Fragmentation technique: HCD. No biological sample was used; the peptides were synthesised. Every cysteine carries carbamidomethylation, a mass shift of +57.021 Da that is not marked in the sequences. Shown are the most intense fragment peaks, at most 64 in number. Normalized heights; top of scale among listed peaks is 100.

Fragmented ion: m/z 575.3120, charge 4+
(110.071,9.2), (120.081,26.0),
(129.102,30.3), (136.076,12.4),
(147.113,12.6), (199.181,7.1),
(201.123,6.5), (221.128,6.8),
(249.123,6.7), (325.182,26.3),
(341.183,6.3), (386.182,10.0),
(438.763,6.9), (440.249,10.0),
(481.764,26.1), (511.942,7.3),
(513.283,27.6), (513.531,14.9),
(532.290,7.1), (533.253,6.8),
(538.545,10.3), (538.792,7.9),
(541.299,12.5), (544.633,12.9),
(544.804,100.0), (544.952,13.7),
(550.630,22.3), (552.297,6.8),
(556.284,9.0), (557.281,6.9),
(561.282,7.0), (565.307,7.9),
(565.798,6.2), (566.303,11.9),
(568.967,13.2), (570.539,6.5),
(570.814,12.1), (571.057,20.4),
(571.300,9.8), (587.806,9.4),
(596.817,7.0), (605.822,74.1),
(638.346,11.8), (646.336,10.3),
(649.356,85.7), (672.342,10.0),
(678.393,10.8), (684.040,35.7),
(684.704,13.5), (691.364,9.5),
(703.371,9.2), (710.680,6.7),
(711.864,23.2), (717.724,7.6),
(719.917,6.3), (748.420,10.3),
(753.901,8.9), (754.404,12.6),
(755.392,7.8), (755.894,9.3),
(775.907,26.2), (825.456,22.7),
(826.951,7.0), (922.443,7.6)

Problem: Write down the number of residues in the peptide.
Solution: Length: 19 residues.

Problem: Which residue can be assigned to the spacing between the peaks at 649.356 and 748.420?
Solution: Spacing 99.064 -> valine (V), residue mass 99.068.

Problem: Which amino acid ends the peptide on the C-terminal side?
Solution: That is lysine (K).

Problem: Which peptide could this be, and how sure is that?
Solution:
1) FTHFLPRPVDPDKVPELYK - 99%

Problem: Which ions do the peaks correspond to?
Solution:
| m/z | ion |
|---|---|
| 110.071 | imm H |
| 120.081 | imm F |
| 129.102 | y1-H2O |
| 136.076 | imm Y |
| 147.113 | y1 |
| 221.128 | a2 |
| 249.123 | b2 |
| 325.182 | y5 2+ |
| 341.183 | int PDK |
| 386.182 | b3 |
| 438.763 | y7 2+ |
| 440.249 | int PDKV |
| 513.283 | y17 4+ |
| 513.531 | y17 4+ M+1 |
| 533.253 | b4 |
| 538.545 | y18 4+ |
| 538.792 | y18 4+ M+1 |
| 544.804 | y9 2+ |
| 550.630 | b14 3+ |
| 552.297 | y4 |
| 565.307 | int PRPVD |
| 570.814 | p-H2O 4+ |
| 571.057 | p-NH3 4+ |
| 596.817 | b10-H2O 2+ |
| 605.822 | b10 2+ |
| 638.346 | y16 3+ |
| 646.336 | b5 |
| 649.356 | y5 |
| 684.040 | y17 3+ |
| 691.364 | y12-H2O 2+ |
| 711.864 | b12 2+ |
| 717.724 | y18 3+ |
| 748.420 | y6 |
| 775.907 | b13 2+ |
| 826.951 | y14 2+ |